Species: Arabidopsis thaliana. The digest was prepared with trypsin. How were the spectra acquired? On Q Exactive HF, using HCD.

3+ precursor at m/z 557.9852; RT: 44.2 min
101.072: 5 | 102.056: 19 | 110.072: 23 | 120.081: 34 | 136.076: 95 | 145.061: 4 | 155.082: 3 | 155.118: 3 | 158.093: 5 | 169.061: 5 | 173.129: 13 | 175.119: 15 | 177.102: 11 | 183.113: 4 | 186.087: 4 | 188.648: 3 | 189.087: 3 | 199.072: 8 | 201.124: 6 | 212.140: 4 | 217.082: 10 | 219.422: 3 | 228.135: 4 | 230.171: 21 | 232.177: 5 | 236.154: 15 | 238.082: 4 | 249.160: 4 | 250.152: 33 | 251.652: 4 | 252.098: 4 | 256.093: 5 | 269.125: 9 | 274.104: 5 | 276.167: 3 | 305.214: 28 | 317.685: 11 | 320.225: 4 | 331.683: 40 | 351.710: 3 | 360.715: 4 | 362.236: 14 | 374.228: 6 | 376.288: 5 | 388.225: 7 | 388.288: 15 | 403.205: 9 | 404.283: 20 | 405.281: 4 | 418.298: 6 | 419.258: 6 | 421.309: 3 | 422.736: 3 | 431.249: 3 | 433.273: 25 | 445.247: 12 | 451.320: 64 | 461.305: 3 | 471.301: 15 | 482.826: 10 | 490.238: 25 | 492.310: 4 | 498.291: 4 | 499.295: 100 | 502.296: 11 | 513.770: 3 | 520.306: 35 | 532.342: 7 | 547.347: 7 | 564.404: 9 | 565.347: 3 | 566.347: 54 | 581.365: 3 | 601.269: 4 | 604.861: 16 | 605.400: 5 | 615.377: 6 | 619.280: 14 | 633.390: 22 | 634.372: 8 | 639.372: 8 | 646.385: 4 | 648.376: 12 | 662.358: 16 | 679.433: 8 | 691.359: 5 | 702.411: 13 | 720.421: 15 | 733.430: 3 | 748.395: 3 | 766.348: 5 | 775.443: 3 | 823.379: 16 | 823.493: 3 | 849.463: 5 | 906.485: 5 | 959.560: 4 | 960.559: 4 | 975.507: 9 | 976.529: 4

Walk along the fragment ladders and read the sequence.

The precursor has m/z 557.9852 and charge 3+, which gives a neutral mass of 1670.934 Da.

The y ions, taken from the C-terminus, build up from water plus a proton (19.018):
y1 451.320: +432.302 = K(+304.21)
y2 566.347: +115.027 = D
y3 679.433: +113.086 = L/I
y5 823.493: +144.060 = a gap consistent with G + S
Difference between MH+ and the last y ion: 848.45 = unidentified residues

b ladder, starting at 1.007 for a proton, read from the N-terminus:
b1 433.273: +432.266 = Q with the terminal +304.21
b2 520.306: +87.033 = S
b3 633.390: +113.084 = L/I
b4 720.421: +87.031 = S
b5 849.463: +129.042 = E
b6 906.485: +57.022 = G

Given the precursor mass, the b ion at 906.485 and the y ion at 679.433 break bonds that are 87.03 apart: S

This spectrum was matched to [TMTpro]-QSLSEGSLDK[TMTpro], which has a computed mass of 1670.934 Da. Note that the steps do not separate L from I.

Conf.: confident, 99%
Matched peaks:
451.320: y1
566.347: y2
520.306: b2
305.214: whole tag
433.273: b1
633.390: b3
102.056: immonium E
720.421: b4
702.411: b4-H2O
502.296: b2-H2O
975.507: b7-H2O
679.433: y3
615.377: b3-H2O
906.485: b6
849.463: b5
101.072: immonium Q
256.093: int(SEG-H2O)
605.400: a3
274.104: int(SEG)
492.310: a2
405.281: a1
823.493: y5
Likely interfering peptide: [TMTpro]-VQK[TMTpro]EDSIGFESGGNR [z=4] - y1 175.119, y4 403.205, y5 490.238, b2 532.342, y6 619.280, y7 766.348